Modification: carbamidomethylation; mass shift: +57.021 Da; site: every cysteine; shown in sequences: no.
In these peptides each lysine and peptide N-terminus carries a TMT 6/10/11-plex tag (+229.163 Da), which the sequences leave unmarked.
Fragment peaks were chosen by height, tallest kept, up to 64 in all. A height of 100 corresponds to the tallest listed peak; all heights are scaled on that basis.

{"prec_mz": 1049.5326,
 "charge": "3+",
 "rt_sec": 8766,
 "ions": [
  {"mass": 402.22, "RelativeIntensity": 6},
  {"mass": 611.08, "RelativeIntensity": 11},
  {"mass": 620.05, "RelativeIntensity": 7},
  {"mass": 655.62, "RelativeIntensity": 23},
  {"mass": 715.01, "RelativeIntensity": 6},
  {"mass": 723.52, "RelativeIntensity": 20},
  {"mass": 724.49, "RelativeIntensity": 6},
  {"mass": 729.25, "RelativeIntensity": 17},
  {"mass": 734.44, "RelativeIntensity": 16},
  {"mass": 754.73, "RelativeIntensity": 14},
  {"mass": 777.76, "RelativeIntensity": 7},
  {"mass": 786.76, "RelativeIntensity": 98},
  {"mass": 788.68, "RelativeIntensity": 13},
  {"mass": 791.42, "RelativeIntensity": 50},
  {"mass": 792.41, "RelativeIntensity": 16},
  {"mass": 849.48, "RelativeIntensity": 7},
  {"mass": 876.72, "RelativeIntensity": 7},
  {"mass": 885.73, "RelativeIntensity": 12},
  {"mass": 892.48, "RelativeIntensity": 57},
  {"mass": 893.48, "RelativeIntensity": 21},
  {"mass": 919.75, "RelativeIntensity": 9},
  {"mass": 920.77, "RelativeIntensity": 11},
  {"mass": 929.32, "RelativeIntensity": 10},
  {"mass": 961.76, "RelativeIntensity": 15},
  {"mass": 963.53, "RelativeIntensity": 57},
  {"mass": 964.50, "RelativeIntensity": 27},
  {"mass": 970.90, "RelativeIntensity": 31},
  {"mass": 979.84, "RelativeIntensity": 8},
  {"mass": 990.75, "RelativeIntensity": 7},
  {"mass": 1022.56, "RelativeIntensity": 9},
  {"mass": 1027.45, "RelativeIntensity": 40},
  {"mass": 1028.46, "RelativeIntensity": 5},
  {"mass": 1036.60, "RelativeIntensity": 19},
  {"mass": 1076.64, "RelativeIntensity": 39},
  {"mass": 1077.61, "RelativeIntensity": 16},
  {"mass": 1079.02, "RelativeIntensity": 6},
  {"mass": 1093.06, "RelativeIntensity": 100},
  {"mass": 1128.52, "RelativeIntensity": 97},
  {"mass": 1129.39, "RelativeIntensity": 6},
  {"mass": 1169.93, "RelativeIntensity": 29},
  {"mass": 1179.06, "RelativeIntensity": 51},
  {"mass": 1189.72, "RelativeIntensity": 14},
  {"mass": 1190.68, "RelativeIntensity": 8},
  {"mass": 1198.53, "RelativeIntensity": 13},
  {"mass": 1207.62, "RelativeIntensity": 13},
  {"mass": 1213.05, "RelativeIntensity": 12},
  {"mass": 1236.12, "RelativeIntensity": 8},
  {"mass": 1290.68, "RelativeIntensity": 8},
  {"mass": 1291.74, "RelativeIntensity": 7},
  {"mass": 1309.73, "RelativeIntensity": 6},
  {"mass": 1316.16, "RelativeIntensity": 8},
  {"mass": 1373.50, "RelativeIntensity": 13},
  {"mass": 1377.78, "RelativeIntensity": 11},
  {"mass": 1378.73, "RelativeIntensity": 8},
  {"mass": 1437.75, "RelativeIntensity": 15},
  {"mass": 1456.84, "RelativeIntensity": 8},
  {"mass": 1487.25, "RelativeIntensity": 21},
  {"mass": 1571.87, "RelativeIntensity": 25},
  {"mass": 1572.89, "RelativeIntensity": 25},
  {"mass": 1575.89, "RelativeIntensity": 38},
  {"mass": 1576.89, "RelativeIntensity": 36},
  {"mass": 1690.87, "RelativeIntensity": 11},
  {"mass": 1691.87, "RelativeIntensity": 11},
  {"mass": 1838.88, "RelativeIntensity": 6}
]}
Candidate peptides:
1) AIHTAPVATM[Oxidation]AFDPTSTLLATGGCDGAVR	confident, 99%
Mods: oxidation on M10; Elemental formula: C132[13C]4H221N36[15N]O44S2; Calculated monoisotopic mass: 3145.5739 Da; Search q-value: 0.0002; From protein: Transducin beta-like protein 3 (TBL3, Q12788); Residues: 106-134; Organism: Homo sapiens; Precursor neutral mass: 3145.576 Da
Ion assignments:
402.22 → y4
611.08 → b10-H2O^2
620.05 → b10^2
655.62 → b11^2
723.52 → b5
724.49 → b5 iso1
729.25 → b12^2
734.44 → y7
786.76 → b13^2
788.68 → y16^2
791.42 → y8
792.41 → y8 iso1
876.72 → b15-H2O^2
885.73 → b15^2
892.48 → y9
893.48 → y9 iso1
919.75 → y18^2 or b7
929.32 → b16^2
963.53 → y10
964.50 → y10 iso1
979.84 → b17^2
990.75 → b8
1076.64 → y11
1077.61 → y11 iso1
1079.02 → y21^2
1093.06 → b19^2
1128.52 → b20^2
1169.93 → b21-H2O^2
1179.06 → b21^2
1189.72 → y12
1190.68 → y12 iso1
1207.62 → b22^2
1213.05 → y24^2
1236.12 → b23^2
1290.68 → y13
1309.73 → b11
1316.16 → b24^2
1373.50 → b25^2
1377.78 → y14
1378.73 → y14 iso1
1456.84 → b12
1571.87 → b13
1572.89 → b13 iso1
1575.89 → y16
1576.89 → y16 iso1
1690.87 → y17
1691.87 → y17 iso1

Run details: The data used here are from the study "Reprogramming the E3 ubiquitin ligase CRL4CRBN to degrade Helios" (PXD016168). Taxon: Homo sapiens. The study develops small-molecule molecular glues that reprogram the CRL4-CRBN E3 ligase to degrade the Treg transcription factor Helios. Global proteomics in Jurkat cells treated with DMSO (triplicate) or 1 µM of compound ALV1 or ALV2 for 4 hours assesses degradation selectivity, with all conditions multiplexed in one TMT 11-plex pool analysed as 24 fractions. Sample conditions: run type: fraction series; strain: Jurkat; material: cells; health: T-cell acute lymphoblastic leukemia cell line; time: 4 hours; tmt channels: vehicle (DMSO) x3, ALV1 1 µM, ALV2 1 µM; fraction: 16. The enzyme used for digestion was trypsin. The fragmentation method was CID, and the measurements were made on Orbitrap Fusion Lumos. Low-resolution MS/MS; allow 0.5 m/z on fragment masses.